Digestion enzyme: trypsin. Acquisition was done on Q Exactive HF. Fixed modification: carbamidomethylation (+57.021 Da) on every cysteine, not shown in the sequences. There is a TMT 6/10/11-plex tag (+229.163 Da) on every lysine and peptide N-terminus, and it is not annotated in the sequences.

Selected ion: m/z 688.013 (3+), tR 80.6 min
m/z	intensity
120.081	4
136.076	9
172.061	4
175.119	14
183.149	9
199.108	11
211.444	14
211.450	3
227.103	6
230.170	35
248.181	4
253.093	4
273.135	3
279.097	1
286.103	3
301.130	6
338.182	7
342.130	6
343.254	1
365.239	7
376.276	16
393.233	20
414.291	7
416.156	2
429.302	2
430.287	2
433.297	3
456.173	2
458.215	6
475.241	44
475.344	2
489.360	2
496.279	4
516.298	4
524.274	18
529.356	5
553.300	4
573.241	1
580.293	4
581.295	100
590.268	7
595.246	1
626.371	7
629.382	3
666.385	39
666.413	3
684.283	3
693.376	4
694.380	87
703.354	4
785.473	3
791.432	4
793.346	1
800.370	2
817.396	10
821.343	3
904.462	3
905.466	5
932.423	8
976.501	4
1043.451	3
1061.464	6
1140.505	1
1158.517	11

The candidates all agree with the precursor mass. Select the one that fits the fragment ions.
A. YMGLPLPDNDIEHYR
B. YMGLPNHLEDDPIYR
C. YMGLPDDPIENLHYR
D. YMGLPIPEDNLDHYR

D fits best. The b and y ion matches total 10 for A, 8 for B, 8 for C and 14 for D.

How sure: firm, 99%
Fragment annotation:
581.30: b3
694.38: b4
475.24: y3
666.39: a4
230.17: whole tag
393.23: b1
524.27: b2
175.12: y1
199.11: internal PE-CO
1158.52: y9
817.40: y6
136.08: imm Y
932.42: y7
365.24: a1
590.27: y4
338.18: y2
1061.46: y8
301.13: internal HY
227.10: internal PE
458.22: y3-NH3
342.13: internal PED
703.35: y5
253.09: internal DH
791.43: b5
553.30: a3
496.28: a2
273.14: internal HY-CO
1043.45: y8-H2O
684.28: internal PEDNLD
800.37: y6-NH3
456.17: internal PEDN
416.16: internal DHY
573.24: y4-NH3
1140.51: y9-H2O